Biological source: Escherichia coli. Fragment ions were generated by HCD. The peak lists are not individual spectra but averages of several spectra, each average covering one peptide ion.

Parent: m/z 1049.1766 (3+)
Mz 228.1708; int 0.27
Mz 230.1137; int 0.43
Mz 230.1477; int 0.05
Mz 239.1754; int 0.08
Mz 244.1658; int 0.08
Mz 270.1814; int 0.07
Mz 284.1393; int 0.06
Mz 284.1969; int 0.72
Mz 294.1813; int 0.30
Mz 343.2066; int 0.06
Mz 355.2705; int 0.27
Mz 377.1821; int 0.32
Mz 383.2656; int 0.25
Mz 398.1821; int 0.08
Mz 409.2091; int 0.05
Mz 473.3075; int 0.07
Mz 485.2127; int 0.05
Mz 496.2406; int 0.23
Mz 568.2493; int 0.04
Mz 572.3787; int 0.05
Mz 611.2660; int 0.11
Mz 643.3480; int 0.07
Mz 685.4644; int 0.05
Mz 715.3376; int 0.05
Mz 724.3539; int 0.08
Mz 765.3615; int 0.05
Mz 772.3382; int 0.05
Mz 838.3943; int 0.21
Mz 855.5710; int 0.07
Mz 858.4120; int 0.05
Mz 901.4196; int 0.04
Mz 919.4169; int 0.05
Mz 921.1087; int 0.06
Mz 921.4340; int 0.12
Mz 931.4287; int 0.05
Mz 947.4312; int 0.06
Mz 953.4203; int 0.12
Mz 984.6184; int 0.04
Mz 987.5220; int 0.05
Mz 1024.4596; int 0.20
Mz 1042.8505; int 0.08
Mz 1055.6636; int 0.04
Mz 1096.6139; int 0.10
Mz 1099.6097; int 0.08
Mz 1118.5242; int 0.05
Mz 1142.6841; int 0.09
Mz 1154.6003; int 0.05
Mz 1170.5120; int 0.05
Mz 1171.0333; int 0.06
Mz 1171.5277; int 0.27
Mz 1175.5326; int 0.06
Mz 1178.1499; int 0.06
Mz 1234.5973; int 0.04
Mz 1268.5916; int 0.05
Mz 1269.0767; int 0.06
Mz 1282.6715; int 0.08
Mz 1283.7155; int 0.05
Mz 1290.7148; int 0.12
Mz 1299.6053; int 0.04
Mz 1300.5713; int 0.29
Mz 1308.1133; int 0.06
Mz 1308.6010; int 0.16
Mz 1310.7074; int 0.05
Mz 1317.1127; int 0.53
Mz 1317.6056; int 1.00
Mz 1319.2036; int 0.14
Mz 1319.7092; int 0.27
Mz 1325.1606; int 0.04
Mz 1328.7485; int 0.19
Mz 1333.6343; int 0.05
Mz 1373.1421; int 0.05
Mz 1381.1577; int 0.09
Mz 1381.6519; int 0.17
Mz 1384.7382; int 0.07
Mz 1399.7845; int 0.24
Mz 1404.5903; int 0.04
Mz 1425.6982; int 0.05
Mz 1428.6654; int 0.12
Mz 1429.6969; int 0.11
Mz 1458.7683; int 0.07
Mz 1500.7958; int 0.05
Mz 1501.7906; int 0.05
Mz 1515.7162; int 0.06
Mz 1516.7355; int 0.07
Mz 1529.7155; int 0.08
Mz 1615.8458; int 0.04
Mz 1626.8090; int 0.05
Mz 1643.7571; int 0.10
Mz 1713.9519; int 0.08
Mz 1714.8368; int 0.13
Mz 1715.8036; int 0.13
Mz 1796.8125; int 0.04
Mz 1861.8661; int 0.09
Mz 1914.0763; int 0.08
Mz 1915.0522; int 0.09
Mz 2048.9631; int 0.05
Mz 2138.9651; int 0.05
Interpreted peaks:
- 294.1813: y2
- 409.2091: y3
- 496.2406: y4
- 611.2660: y5
- 724.3539: y6
- 838.3943: y7
- 953.4203: y8
- 1024.4596: y9
- 1171.5277: y10
- 1300.5713: y11
- 1428.6654: y12
- 1529.7155: y13
- 765.3615: y13²⁺
- 1516.7355: y26²⁺
- 284.1969: b3
- 383.2656: b4
- 1501.7906: b13
- 1373.1421: y23-H2O²⁺
- 355.2705: a4
- 270.1814: GIV internal
Rank 1: LGIVKPWN[Deamidated]STWFAN[Deamidated]TKEFADNLDSDFK
Conf.: high, 99%
PTMs: deamidation on N8 and deamidation on N14 | Cleavages seen: 16 of 26 | Protein match: Small ribosomal subunit protein uS3 (rpsC, P0A7V3) | Position in protein: 12-38